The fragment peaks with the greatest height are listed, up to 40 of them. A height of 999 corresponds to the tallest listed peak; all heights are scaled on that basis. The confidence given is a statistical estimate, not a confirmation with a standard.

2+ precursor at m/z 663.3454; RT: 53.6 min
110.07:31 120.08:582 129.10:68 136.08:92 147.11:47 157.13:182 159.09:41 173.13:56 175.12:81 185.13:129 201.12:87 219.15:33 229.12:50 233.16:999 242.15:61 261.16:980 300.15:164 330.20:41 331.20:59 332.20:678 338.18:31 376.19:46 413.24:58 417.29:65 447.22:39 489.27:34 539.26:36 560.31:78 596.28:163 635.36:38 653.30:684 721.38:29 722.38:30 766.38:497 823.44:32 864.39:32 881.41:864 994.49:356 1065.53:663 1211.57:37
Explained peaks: y1 (175.12), y2 (338.18), y4 (539.26), y5 (596.28), y6 (653.30), y7 (766.38), y8 (881.41), y9 (994.49), y10 (1065.53), b2 (261.16), b3 (332.20), b5 (560.31), y8-NH3 (864.39), a2 (233.16), internal LA-CO (157.13), internal LA (185.13), internal ID-CO (201.12), internal ID (229.12), internal AID (300.15), internal LAID (413.24), imm(F) (120.08), imm(Y) (136.08)
Match: FLAIDLGGSNYR [firm, 99%]
Modifications: none | Chemical formula: C60H92N16O18 | Precursor mass error: -1.0 ppm | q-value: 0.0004 | Protein: Phosphotransferase (PSYICH_LOCUS6311, A0A9P0GD33) | Residues: 92-103 | Observed mass: 1324.676 Da

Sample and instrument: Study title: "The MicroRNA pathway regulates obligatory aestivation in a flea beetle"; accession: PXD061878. Sample species: Psylliodes chrysocephalus. Sample details: material: whole body, adult females (pool of 4). Peptides were produced with trypsin as the protease. The measurements used Q Exactive as the mass spectrometer and HCD for fragmentation.